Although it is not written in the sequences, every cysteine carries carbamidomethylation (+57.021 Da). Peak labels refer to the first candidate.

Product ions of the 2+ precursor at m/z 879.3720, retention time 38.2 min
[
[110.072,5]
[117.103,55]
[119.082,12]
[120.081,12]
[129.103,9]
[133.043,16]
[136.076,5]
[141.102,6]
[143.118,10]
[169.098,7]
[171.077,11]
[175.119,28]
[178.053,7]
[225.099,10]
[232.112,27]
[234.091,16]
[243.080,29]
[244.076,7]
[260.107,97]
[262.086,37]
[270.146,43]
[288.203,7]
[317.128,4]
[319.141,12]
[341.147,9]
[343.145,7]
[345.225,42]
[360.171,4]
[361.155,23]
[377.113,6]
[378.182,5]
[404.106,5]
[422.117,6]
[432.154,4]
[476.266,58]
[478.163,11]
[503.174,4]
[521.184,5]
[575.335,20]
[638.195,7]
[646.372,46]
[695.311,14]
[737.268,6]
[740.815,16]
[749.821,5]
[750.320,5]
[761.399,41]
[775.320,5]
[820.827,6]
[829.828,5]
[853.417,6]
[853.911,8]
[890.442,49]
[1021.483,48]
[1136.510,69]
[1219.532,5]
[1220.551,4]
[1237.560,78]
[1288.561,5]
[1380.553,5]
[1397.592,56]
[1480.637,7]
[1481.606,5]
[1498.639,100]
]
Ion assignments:
- 175.119: y1
- 288.203: y2
- 345.225: y3
- 476.266: y4
- 575.335: y5
- 646.372: y6
- 761.399: y7
- 890.442: y8
- 1021.483: y9
- 1136.510: y10
- 1237.560: y11
- 1397.592: y12
- 1498.639: y13
- 749.821: y13++
- 260.107: b2
- 361.155: b3
- 521.184: b4
- 737.268: b6
- 1380.553: y12-NH3
- 1480.637: y13-H2O
- 1481.606: y13-NH3
- 740.815: y13-H2O++
- 820.827: y14-H2O++
- 343.145: b3-H2O
- 503.174: b4-H2O
- 232.112: a2
- 234.091: internal CT-CO
- 244.076: internal CT-H2O
- 262.086: internal CT
- 377.113: internal CTD
- 404.106: internal CTC-H2O
- 422.117: internal CTC
- 478.163: internal TCTD
- 133.043: imm. C(cam)
- 750.320: y13++ isotope
Peptide call: VCTCTDMEDAVMGLR 99%
PTMs: only the fixed ones | Theoretical neutral mass: 1756.7252 Da | Explained intensity: 75% | Taxon: Homo sapiens

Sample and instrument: The sample derives from Homo sapiens. The sample: strain: HUVEC; material: endothelial cell lysate immunoprecipitate; treatment: VEGF; time: 60 min; extract: control IP (mouse IgG); method: nanoLC-MS/MS Q Exactive, label-free DDA. Note that fragmentation was by HCD.